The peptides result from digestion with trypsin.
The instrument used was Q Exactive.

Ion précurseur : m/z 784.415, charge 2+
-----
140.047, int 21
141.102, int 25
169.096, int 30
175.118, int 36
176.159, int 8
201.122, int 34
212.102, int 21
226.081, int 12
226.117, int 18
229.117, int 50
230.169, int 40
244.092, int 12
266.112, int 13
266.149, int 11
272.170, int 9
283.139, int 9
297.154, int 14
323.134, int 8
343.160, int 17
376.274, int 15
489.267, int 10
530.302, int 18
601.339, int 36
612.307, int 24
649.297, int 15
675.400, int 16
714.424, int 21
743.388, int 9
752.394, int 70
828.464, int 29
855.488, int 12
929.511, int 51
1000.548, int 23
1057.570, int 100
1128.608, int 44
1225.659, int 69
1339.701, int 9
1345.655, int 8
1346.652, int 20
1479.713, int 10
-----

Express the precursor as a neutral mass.
Using (m/z − 1.00728) × 2, the mass is 1566.815 Da.

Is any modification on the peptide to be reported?
Modifications to report: none.

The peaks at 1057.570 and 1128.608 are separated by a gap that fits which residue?
That is a gap of 71.038, so it matches alanine (A) (residue mass 71.037).

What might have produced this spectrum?
VENPAGATNLANQLR (confidence 99%)

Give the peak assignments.
y(1) +R at 175.118, y(4) +NQL at 530.302, y(5) +A at 601.339, y(6) +L at 714.424, y(7) +N at 828.464, y(8) +T at 929.511, y(9) +A at 1000.548, y(10) +G at 1057.570, y(11) +A at 1128.608, y(12) +P at 1225.659, y(13) +N at 1339.701, b(2) +VE at 229.117, b(3) +N at 343.160, a(2) at 201.122, internal-PA-CO at 141.102, internal-PA at 169.096, internal-NP at 212.102, internal-EN-H2O at 226.081, internal-PAG at 226.117, internal-EN at 244.092, internal-NPA at 283.139, internal-PAGA at 297.154

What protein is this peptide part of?
Uncharacterized protein (NEMVEDRAFT_v1g207976, A7S7G8), residues 488 to 502.

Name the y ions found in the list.
y1, y4, y5, y6, y7, y8, y9, y10, y11, y12 and y13.

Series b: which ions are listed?
b2 and b3.